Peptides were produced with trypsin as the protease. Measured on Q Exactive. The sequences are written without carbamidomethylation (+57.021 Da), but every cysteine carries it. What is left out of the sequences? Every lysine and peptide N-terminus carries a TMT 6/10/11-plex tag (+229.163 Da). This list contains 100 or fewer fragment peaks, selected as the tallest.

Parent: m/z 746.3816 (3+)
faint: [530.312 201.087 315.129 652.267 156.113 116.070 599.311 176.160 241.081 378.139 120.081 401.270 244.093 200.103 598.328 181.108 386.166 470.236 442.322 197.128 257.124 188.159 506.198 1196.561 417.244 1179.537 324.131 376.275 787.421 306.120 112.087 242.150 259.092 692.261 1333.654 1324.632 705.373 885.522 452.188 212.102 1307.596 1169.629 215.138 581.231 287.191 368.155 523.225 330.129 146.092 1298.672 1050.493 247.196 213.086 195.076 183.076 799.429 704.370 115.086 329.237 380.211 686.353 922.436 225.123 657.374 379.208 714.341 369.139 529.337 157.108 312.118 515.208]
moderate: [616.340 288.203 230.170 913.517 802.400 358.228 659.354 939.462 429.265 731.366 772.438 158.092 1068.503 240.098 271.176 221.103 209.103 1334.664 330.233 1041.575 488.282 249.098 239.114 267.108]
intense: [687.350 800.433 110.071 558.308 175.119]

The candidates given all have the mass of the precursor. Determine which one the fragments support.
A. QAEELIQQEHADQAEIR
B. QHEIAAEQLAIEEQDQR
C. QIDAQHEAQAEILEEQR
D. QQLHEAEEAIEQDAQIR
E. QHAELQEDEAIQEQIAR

Best fit: A
Matching the b and y ions to the spectrum gives 21 for A, 2 for B, 4 for C, 3 for D and 3 for E.

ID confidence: 99%
Interpreted peaks: Imm-H 110.071; Imm-R-NH3 112.087; y1-H2O 157.108; y1-NH3 158.092; y1 175.119; int HA-CO 181.108; int AE-H2O 183.076; int QA 200.103; int AE 201.087; int HA 209.103; intact tag 230.170; int EH-CO 239.114; int EE-H2O 241.081; int IQ 242.150; int DQ 244.093; int EH-H2O 249.098; int QQ 257.124; int EE 259.092; int EH 267.108; y2-NH3 271.176; y2 288.203; int AEE-H2O 312.118; int ADQ 315.129; int HAD 324.131; int AEE 330.129; a1 330.233; b1 358.228; int QQE-H2O 368.155; int QQE 386.166; a2 401.270; y3 417.244; b2 429.265; int HADQ 452.188; y8++ 470.236; y4 488.282; int QQEH 523.225; a3 530.312; b3 558.308; y5-H2O 598.328; y5-NH3 599.311; y5 616.340; a4 659.354; b4 687.350; y6-NH3 714.341; y6 731.366; a5 772.438; b5 800.433; y7 802.400; a6 885.522; b6 913.517; y8-NH3 922.436; y8 939.462; b7 1041.575; y9-H2O 1050.493; y9 1068.503; b8 1169.629; y10-NH3 1179.537; y10 1196.561; b9 1298.672; y11-NH3 1307.596; y11 1324.632